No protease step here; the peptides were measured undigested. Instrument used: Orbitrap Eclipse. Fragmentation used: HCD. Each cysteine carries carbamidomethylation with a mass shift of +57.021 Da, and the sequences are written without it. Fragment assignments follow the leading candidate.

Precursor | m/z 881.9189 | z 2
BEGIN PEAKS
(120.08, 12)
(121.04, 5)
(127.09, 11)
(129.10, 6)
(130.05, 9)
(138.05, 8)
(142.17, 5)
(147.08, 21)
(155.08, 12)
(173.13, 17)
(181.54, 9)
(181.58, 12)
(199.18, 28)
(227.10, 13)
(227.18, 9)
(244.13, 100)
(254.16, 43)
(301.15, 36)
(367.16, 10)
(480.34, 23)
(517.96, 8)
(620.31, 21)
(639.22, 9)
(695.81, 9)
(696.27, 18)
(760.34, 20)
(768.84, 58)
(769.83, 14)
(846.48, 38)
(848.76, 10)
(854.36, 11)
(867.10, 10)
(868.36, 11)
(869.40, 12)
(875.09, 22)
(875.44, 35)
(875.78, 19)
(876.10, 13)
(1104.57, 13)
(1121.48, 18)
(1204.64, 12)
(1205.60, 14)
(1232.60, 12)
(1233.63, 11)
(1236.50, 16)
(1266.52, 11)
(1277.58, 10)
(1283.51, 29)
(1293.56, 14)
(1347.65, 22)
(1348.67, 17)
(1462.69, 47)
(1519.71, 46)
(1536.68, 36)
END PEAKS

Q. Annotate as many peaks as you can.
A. y1 +Q at 147.08; y2 +P at 244.13; y3 +G at 301.15; y13 at 1283.51; y15 +PR at 1536.68; y15(2+) at 768.84; b2 +LL at 227.18; b4 +PR at 480.34; b8 at 846.48; b11 +SGN at 1104.57; b13 +QD at 1347.65; b14 +D at 1462.69; b15 +G at 1519.71; y1-NH3 at 130.05; y2-NH3 at 227.10; a2 at 199.18; internal PG-CO at 127.09; internal PG at 155.08; internal PR at 254.16; internal PRPPGD at 620.31

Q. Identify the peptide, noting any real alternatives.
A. LLPRPPGDSGNQDDGPQ
Match probability: 0.99

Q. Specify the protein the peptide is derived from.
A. Proline-rich protein 4 (PRR4, Q16378), residues 54 to 70.